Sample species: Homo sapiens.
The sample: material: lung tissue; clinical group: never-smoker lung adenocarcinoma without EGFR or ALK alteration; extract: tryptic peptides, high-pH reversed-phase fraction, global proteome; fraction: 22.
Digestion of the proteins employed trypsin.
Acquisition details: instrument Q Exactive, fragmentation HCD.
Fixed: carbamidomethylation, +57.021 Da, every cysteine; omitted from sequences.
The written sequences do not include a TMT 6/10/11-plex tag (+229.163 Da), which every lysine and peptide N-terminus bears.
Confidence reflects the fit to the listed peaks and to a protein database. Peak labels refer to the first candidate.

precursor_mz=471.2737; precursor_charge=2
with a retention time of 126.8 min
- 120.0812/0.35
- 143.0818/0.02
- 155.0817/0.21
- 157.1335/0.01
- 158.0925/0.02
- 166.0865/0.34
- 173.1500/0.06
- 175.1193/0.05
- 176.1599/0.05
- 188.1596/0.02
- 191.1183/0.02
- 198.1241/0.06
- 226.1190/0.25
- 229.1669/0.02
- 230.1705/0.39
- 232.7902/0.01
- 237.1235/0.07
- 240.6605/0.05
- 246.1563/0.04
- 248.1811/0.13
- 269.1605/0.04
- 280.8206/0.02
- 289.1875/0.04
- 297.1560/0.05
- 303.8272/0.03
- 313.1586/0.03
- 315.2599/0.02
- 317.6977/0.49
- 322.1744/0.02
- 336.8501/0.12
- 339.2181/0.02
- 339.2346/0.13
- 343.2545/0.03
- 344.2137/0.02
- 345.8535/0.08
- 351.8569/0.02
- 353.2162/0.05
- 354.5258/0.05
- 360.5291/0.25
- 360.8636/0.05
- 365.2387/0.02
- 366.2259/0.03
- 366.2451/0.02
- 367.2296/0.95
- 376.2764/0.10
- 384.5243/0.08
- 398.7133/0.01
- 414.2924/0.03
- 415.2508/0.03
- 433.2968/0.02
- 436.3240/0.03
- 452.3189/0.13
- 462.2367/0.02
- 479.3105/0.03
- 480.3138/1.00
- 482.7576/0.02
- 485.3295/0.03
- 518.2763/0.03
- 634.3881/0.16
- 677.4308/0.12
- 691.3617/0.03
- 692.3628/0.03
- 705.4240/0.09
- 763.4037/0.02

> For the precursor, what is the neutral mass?
Using (m/z − 1.00728) × 2, the mass is 940.533 Da.

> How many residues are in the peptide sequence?
Residue count: 7.

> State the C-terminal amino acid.
F = phenylalanine.

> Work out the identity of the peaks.
480.3138 [b2]; 367.2296 [b1]; 317.6977 [b4++]; 230.1705 [whole tag]; 120.0812 [immonium F]; 166.0865 [y1]; 226.1190 [PGA internal]; 155.0817 [PG internal]; 634.3881 [b4]; 452.3189 [a2]; 339.2346 [a1]; 677.4308 [a5]; 705.4240 [b5]; 237.1235 [y2]; 297.1560 [PGAA internal]; 353.2162 [b5++]; 143.0818 [AA internal]; 344.2137 [b5-H2O++]; 462.2367 [y5]

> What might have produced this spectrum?
1) HIPGAAF: probable, 85%

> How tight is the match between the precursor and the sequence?
Calculated m/z 471.2739 implies an error of -0.5 ppm.

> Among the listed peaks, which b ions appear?
b1, b2, b4 and b5.

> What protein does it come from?
3-mercaptopyruvate sulfurtransferase (MPST, P25325), residues 53 to 59.

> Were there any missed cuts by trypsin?
It has none.